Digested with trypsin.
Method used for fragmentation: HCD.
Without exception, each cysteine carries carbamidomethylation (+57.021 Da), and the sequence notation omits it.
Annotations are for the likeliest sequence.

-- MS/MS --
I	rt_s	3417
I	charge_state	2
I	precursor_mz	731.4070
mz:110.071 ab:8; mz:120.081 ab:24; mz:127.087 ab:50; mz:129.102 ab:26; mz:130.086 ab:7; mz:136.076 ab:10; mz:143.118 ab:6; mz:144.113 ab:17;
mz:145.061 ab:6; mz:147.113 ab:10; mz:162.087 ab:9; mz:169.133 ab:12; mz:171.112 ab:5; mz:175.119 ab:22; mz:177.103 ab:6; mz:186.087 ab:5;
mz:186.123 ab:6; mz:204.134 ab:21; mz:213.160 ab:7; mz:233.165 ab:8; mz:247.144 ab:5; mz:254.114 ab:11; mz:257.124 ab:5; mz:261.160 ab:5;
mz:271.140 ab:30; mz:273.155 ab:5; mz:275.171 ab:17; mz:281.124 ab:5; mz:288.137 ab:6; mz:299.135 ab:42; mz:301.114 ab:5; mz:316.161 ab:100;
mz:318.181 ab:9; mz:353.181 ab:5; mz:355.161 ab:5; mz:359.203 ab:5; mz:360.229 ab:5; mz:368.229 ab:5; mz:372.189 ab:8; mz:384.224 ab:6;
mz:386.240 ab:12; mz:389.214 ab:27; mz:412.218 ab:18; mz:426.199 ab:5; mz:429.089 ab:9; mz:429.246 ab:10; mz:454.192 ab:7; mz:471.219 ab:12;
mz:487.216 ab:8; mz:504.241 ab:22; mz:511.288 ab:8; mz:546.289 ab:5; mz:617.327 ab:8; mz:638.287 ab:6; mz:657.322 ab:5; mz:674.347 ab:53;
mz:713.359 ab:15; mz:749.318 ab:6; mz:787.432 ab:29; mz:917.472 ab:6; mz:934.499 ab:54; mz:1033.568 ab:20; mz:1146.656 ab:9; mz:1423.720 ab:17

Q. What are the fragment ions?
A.
147.113 y(1)
204.134 y(2)
275.171 y(3)
389.214 y(4)
504.241 y(5)
617.327 y(6)
674.347 y(7)
787.432 y(8)
934.499 y(9)
1033.568 y(10)
1146.656 y(11)
316.161 b(3)
429.246 b(4)
129.102 y(1)-H2O
130.086 y(1)-NH3
186.123 y(2)-H2O
372.189 y(4)-NH3
487.216 y(5)-NH3
657.322 y(7)-NH3
917.472 y(9)-NH3
299.135 b(3)-NH3
412.218 b(4)-NH3
511.288 b(5)-NH3
143.118 internal LG-CO
171.112 internal LG
186.087 internal NA
213.160 internal LV
233.165 internal FL-CO
247.144 internal VF
261.160 internal FL
301.114 internal DNA
318.181 internal FLG
360.229 internal LVF
120.081 immonium F

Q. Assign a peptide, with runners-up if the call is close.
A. [+43.0058]-SGKLVFLGLDNAGK
P(correct): 0.95
Runners-up: SGK[+43.0058]LVFLGLDNAGK 0.05
These differ only in where the modification sits.